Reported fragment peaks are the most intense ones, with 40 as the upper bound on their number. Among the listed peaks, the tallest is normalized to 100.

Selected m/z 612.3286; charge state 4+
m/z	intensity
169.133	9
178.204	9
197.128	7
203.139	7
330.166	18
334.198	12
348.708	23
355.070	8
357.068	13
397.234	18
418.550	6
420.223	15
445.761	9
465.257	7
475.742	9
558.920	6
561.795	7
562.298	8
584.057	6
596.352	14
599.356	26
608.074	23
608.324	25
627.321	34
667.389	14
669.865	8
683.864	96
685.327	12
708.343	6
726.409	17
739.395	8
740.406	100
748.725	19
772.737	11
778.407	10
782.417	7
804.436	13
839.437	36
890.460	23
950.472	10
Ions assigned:
y2 +AI	203.139
y6	596.352
y7 +A	667.389
y7^2+	334.198
y8 +D	782.417
y9 +G	839.437
y9^2+	420.223
b7	685.327
b12^2+	627.321
b12^3+	418.550
b13^2+ +L	683.864
b14^2+ +L	740.406
b15^2+ +Q	804.436
b17^2+ +GD	890.460
b22^3+	748.725
y10-NH3	950.472
y10-NH3^2+	475.742
p-NH3^4+	608.074
p-NH3^4+ M+1	608.324
Ranking:
1. GARDVADQIRNGLLQGDAGKAHAI: good
Chemical formula: C102H172N36O34 | Calculated monoisotopic mass: 2445.2837 Da | Mass error: +0.7 ppm | Backbone bonds with an ion: 9 of 23 | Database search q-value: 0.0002 | Species: Physcomitrium patens | Precursor neutral mass: 2445.285 Da | Order not fixed by the main ion series: G1-D7, Q8-G12, G19-H22, A23-I24

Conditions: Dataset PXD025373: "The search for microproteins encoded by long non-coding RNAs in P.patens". This sample is of Physcomitrium patens origin. Enzyme field: none; sample not digested. Measured on Q Exactive HF (HCD).